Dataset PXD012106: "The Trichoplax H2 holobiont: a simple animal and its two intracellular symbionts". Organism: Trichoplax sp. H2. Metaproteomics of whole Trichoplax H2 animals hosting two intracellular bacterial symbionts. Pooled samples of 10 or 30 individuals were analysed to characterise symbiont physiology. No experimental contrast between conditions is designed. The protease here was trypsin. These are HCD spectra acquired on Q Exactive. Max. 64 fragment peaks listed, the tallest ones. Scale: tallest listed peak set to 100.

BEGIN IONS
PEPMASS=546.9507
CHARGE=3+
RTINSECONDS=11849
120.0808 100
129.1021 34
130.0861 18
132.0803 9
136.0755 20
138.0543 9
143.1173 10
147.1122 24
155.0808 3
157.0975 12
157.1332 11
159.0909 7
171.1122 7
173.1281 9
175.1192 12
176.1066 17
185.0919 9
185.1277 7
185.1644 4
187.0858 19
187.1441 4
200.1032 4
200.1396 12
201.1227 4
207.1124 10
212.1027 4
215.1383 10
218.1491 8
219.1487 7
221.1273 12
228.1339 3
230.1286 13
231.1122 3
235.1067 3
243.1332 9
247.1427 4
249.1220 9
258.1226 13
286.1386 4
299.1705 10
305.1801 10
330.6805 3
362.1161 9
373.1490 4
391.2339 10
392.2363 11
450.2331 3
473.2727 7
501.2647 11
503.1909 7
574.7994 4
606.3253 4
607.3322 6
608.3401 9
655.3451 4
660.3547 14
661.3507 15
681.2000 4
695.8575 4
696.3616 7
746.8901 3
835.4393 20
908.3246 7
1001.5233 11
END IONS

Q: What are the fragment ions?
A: 147.1122 is y1, 218.1491 is y2, 305.1801 is y3, 661.3507 is y6, 1001.5233 is y9, 501.2647 is y9++, 574.7994 is y10++, 695.8575 is y12++, 249.1220 is b2, 129.1021 is y1-H2O, 130.0861 is y1-NH3, 200.1396 is y2-H2O, 201.1227 is y2-NH3, 231.1122 is b2-H2O, 221.1273 is a2, 120.0808 is immonium F, 696.3616 is y12++ isotope

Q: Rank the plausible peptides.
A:
1) FTLEFPKDNEISAK (confidence 0.99)

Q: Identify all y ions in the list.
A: y1, y2, y3, y6, y9, y10 and y12.

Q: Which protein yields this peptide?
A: Uncharacterized protein (TRIADDRAFT_63279, B3RVI5, Trichoplax adhaerens), residues 327 to 340.

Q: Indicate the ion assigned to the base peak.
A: m/z 120.0808 is due to immonium F, that is, the immonium ion of phenylalanine.